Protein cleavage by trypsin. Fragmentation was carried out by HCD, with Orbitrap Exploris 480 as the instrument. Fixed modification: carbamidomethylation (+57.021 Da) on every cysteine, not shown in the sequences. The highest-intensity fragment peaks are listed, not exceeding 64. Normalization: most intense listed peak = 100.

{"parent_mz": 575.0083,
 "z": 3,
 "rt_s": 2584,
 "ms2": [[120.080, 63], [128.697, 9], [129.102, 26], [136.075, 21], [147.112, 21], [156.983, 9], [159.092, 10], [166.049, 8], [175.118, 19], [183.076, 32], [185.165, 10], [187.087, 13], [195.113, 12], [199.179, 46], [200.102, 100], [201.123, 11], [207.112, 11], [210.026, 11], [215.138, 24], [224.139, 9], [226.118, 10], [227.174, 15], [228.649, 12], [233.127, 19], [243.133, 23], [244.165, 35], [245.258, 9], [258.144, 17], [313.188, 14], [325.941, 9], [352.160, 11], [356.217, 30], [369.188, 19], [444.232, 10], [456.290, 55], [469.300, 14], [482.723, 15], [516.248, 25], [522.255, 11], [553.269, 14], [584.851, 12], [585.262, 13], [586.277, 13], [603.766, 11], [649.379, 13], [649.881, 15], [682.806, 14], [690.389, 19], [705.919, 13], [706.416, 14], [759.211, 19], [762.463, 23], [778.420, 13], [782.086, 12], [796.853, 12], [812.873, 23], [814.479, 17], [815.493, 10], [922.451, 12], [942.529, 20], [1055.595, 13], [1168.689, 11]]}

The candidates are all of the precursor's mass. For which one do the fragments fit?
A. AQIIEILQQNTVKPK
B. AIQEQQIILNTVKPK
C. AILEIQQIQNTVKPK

A = AQIIEILQQNTVKPK. Number of matched b and y ions: 11 for A, 4 for B and 3 for C.

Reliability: very strong, 99%
Ion assignments: 129.102 -> y1-H2O | 147.112 -> y1 | 183.076 -> b2-NH3 | 200.102 -> b2 | 244.165 -> y2 | 313.188 -> b3 | 356.217 -> internal IIE | 469.300 -> internal IIEI | 584.851 -> y10²⁺ | 649.379 -> y11²⁺ | 649.881 -> y11²⁺ isotope | 705.919 -> y12²⁺ | 706.416 -> y12²⁺ isotope | 762.463 -> y13²⁺ | 814.479 -> y7 | 942.529 -> y8 | 1168.689 -> y10